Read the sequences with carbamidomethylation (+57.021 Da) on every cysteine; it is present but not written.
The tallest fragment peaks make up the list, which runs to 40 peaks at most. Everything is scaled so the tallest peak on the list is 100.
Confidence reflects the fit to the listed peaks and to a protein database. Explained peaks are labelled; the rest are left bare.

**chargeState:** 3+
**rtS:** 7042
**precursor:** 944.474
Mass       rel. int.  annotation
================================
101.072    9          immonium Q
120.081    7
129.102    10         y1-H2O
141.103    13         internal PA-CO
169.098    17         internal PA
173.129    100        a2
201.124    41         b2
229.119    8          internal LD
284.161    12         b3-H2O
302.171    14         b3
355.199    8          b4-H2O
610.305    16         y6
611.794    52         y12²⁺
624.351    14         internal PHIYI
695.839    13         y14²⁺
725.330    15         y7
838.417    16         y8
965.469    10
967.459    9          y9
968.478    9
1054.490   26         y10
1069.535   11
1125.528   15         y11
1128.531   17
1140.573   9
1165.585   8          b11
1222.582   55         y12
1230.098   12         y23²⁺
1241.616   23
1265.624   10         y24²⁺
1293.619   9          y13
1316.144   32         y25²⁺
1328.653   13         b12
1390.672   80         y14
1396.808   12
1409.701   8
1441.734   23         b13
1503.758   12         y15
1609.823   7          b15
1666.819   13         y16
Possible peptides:
* TVTATSEQPHIYIPAPASELDSSSTTK, almost certain
Formula: C122H195N31O46 | Calculated monoisotopic mass: 2830.3872 Da | Explained intensity: 87% | Cleavages seen: 14 of 26 | Protein match: Zinc finger protein 185 (ZNF185, O15231) | Residues: 547-573 | Order not fixed by the main ion series: T1-V2, T5-I11, S22-K27

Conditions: Taxon: Homo sapiens. Recorded for this sample: material: stimulated saliva; extract: LysC and trypsin digest; method: nano-LC C18 reversed phase, Q Exactive HF, top12 DDA HCD. Note that fragmentation was by HCD.